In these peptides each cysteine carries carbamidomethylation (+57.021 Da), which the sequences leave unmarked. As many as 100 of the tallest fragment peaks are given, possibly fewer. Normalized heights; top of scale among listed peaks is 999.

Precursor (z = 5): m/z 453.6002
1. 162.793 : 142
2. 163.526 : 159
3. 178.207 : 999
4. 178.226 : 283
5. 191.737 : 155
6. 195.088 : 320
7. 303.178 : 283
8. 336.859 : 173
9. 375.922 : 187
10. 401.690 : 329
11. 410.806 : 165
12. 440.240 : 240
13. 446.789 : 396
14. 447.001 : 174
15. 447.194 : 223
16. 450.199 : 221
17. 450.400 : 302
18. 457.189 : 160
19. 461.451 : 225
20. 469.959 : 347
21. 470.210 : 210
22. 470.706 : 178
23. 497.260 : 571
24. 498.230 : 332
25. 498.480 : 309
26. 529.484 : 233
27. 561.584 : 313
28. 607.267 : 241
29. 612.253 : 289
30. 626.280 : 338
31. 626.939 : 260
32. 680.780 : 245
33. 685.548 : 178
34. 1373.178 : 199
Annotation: [(303.178, "y2 +QR"), (440.240, "y3 +H"), (497.260, "y4 +G"), (612.253, "y10²⁺"), (680.780, "y11²⁺ +H"), (561.584, "y14³⁺ +GHK"), (607.267, "y15³⁺ +H"), (626.280, "y16³⁺ +G"), (401.690, "y7-NH3²⁺"), (450.199, "p-NH3⁵⁺"), (450.400, "p-NH3⁵⁺ isotope")]
Matches:
1. CNLGHGHKHECDQGHGHQR (strong)
Theoretical neutral mass: 2262.9620 Da
Share of listed intensity explained: 36%
Cleavages seen: 8 of 18
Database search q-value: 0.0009
From protein: Cystatin kininogen-type domain-containing protein (KNG1, G7MK69)
Species: Macaca mulatta
Order taken from the database: C1-L3, G6-K8, E10-H15, Q18-R19

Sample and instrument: Source species: Macaca mulatta. Conditions of this sample: material: depleted plasma; health: cortical injury of primary motor cortex; time: 14 days after injury (before second infusion). Protein cleavage by trypsin. The instrument was Orbitrap Fusion Lumos, and the fragmentation method was HCD.